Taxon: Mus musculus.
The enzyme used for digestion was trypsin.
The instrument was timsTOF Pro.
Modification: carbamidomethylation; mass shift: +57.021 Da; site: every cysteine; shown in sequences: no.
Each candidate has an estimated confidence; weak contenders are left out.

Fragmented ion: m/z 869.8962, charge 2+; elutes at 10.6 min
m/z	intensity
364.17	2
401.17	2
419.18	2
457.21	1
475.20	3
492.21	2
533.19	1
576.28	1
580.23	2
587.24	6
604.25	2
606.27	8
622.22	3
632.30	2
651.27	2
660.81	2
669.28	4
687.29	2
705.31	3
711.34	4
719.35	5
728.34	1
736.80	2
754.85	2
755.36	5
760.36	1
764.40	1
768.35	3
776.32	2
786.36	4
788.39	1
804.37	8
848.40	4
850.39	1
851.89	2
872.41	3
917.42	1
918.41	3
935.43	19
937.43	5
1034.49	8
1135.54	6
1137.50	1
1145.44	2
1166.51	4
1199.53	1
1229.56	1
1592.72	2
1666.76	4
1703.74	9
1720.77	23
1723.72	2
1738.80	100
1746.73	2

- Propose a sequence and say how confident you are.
  ETSTGQTVSELNQCGK
Certainty: 0.99

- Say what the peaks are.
  364.17 y3 | 401.17 b4-18 | 419.18 b4 | 475.20 y4-17 | 587.24 b6-17 | 604.25 b6 | 606.27 y5 | 632.30 y11^2 | 660.81 y12^2 | 687.29 b7-18 | 705.31 b7 | 711.34 y13^2 | 719.35 y6 | 754.85 y14^2 | 786.36 b8-18 | 804.37 b8 | 848.40 y7 | 917.42 y8-18 | 918.41 y8-17 | 935.43 y8 | 1034.49 y9 | 1135.54 y10 | 1229.56 b12-18 | 1738.80 precursor

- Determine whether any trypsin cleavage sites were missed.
  None present.

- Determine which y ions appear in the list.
  y3, y5, y6, y7, y8, y9, y10, y11, y12, y13 and y14.

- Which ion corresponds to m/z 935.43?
  mz=935.43; ion=y8; description=the last 8 residues (SELNQCGK), charge 1+